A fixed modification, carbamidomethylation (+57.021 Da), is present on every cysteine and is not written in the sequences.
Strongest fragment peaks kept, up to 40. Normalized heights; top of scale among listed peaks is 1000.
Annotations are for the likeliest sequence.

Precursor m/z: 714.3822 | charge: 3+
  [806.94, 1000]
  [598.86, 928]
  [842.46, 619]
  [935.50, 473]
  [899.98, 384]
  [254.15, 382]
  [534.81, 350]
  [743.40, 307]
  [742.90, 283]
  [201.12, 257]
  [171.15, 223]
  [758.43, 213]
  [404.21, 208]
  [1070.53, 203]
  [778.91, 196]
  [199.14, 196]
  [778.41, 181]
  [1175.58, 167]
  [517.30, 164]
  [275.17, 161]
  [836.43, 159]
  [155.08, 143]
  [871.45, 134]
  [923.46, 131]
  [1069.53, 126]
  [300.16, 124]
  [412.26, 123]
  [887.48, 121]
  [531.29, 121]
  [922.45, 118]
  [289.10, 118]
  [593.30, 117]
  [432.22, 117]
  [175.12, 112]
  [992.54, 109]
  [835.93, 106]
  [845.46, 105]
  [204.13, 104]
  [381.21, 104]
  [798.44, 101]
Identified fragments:
internal PG: 155.08
b(3)-H2O: 254.15
internal IAD: 300.16
y(10)++: 598.86
y(14)-NH3++: 798.44
y(14)++: 806.94
y(15)++: 842.46
y(16)++: 899.98
y(17)++: 935.50
Best candidate: GTIADAPGFDPLRDAEVLRK
Probability: 90%
Theoretical neutral mass: 2140.1277 Da | Precursor error: -1.4 ppm | Intensity explained: 45% | Bonds covered: 5 of 19 | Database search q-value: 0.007 | Stretches of unproven order: G1-I3, P7-D10, P11-K20

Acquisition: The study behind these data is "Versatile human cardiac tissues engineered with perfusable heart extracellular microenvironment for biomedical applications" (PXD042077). The origin of the sample is Sus scrofa domesticus. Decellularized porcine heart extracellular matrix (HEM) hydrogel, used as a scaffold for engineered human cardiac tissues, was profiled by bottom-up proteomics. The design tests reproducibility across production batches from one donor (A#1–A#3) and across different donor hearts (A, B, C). Digestion: trypsin. Instrument and fragmentation method: Q Exactive HF, HCD.